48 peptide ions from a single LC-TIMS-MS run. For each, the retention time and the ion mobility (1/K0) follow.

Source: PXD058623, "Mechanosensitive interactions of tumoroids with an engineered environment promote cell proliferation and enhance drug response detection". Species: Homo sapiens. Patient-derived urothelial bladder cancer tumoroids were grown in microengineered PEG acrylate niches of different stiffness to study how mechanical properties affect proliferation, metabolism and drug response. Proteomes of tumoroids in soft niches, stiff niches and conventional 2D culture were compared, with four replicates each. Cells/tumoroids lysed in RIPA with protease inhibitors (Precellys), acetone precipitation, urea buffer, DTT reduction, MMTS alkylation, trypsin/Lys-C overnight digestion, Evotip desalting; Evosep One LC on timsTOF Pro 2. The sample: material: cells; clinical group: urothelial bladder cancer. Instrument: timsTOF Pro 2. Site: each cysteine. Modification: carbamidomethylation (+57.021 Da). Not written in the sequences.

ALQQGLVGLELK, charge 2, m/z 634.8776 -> 1/K0 0.919, RT 30.5 min
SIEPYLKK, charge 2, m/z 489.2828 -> 1/K0 0.811, RT 9.7 min
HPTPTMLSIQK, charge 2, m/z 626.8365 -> 1/K0 0.892, RT 15.1 min
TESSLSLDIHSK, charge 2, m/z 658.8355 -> 1/K0 0.963, RT 15.0 min
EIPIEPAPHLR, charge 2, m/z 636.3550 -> 1/K0 0.936, RT 19.4 min
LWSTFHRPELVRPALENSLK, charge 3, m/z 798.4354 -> 1/K0 0.952, RT 25.6 min
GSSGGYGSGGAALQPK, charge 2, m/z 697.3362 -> 1/K0 0.943, RT 8.8 min
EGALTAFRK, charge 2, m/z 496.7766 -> 1/K0 0.788, RT 10.5 min
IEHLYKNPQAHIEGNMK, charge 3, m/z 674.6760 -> 1/K0 0.860, RT 8.8 min
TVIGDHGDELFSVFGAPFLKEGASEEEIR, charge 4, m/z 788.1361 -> 1/K0 0.991, RT 39.3 min
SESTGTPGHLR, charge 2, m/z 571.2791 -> 1/K0 0.844, RT 4.5 min
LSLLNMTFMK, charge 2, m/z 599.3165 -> 1/K0 0.876, RT 38.5 min
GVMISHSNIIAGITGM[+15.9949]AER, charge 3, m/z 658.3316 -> 1/K0 0.926, RT 28.3 min
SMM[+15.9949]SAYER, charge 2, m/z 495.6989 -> 1/K0 0.774, RT 6.5 min
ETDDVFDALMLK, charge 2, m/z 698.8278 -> 1/K0 0.932, RT 38.5 min
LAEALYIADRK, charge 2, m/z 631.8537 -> 1/K0 0.946, RT 18.5 min
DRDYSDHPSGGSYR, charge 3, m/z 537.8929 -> 1/K0 0.766, RT 4.8 min
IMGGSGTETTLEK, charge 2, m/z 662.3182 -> 1/K0 0.916, RT 10.7 min
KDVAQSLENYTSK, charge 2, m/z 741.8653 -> 1/K0 0.961, RT 15.4 min
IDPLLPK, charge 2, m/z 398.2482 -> 1/K0 0.759, RT 20.9 min
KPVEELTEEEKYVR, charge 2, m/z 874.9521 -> 1/K0 1.081, RT 14.5 min
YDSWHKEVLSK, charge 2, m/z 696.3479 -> 1/K0 0.945, RT 9.3 min
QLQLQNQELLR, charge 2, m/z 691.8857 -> 1/K0 0.941, RT 23.8 min
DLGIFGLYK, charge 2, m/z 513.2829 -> 1/K0 0.817, RT 37.5 min
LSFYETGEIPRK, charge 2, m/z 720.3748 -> 1/K0 0.986, RT 20.5 min
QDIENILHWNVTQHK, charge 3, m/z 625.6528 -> 1/K0 0.824, RT 29.1 min
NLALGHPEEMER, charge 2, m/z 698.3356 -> 1/K0 0.962, RT 14.1 min
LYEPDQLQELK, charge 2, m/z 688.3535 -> 1/K0 0.950, RT 24.1 min
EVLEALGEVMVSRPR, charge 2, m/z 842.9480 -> 1/K0 1.120, RT 32.0 min
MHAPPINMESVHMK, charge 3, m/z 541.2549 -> 1/K0 0.836, RT 18.6 min
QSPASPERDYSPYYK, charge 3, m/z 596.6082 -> 1/K0 0.795, RT 11.2 min
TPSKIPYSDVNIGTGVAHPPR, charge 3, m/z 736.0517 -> 1/K0 0.954, RT 20.4 min
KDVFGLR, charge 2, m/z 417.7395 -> 1/K0 0.759, RT 14.5 min
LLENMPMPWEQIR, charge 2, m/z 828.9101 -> 1/K0 1.011, RT 37.7 min
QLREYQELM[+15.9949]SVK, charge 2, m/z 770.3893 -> 1/K0 1.033, RT 15.0 min
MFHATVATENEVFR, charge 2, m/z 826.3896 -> 1/K0 1.027, RT 21.8 min
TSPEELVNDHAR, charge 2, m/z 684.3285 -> 1/K0 0.929, RT 12.5 min
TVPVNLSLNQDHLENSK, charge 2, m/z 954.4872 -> 1/K0 1.150, RT 21.6 min
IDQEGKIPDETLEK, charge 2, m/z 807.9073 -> 1/K0 1.001, RT 12.8 min
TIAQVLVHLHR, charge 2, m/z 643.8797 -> 1/K0 0.965, RT 23.5 min
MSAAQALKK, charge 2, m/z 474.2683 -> 1/K0 0.807, RT 5.9 min
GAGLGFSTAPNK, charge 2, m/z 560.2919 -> 1/K0 0.850, RT 15.5 min
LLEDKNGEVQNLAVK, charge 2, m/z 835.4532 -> 1/K0 1.044, RT 16.6 min
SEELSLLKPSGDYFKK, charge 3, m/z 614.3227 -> 1/K0 0.838, RT 24.0 min
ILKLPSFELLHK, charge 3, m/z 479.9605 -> 1/K0 0.784, RT 31.3 min
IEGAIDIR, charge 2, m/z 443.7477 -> 1/K0 0.758, RT 17.0 min
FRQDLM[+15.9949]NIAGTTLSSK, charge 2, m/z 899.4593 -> 1/K0 1.083, RT 21.2 min
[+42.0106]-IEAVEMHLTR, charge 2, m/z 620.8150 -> 1/K0 0.894, RT 9.8 min